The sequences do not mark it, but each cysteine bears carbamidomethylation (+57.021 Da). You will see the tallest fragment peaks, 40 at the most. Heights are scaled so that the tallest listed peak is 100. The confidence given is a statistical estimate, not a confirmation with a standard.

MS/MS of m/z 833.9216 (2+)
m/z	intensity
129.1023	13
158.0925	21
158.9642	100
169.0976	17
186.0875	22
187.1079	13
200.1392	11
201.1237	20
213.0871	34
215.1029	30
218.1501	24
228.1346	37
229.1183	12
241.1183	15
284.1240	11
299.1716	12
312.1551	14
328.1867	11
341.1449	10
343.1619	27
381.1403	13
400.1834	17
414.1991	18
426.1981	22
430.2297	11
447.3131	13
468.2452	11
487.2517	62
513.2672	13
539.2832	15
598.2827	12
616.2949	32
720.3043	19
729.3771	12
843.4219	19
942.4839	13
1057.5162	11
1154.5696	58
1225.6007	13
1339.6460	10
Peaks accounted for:
ion	m/z
y2 +AK	218.1501
y4 +PD	430.2297
y5 +G	487.2517
y6 +E	616.2949
y7 +I	729.3771
y8 +N	843.4219
y9 +V	942.4839
y10 +D	1057.5162
y11 +P	1154.5696
y12 +A	1225.6007
y13 +N	1339.6460
b2 +VD	215.1029
b3 +I	328.1867
b5 +NA	513.2672
y1-H2O	129.1023
y2-H2O	200.1392
y2-NH3	201.1237
y6-H2O	598.2827
a2	187.1079
internal NA-CO	158.0925
internal AP	169.0976
internal NA	186.0875
internal PD	213.0871
internal IN	228.1346
internal DI	229.1183
internal APD	284.1240
internal INA	299.1716
internal PDV	312.1551
internal GPDA	341.1449
internal DIN	343.1619
internal DINA	414.1991
internal PDVN	426.1981
internal PDVNI	539.2832
Likeliest peptide: VDINAPDVNIEGPDAK (confidence 99%)
Modifications: none | Calculated mass: 1665.8210 Da | Mass error: +4.6 ppm | Explained intensity: 78% | Cleavages seen: 12 of 15 | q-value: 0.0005 | From protein: AHNAK nucleoprotein (AHNAK, A0A3Q2HJF2) | Organism: Equus caballus | Observed mass: 1665.829 Da | Order taken from the database: V1-D2, P13-D14, A15-K16

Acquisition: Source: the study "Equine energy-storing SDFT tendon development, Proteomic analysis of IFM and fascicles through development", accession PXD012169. The material is from Equus caballus. Conditions of this sample: material: superficial digital flexor tendon interfascicular matrix; time: foetus (6-9 months gestation). Digestion protease: trypsin. The instrument was Q Exactive.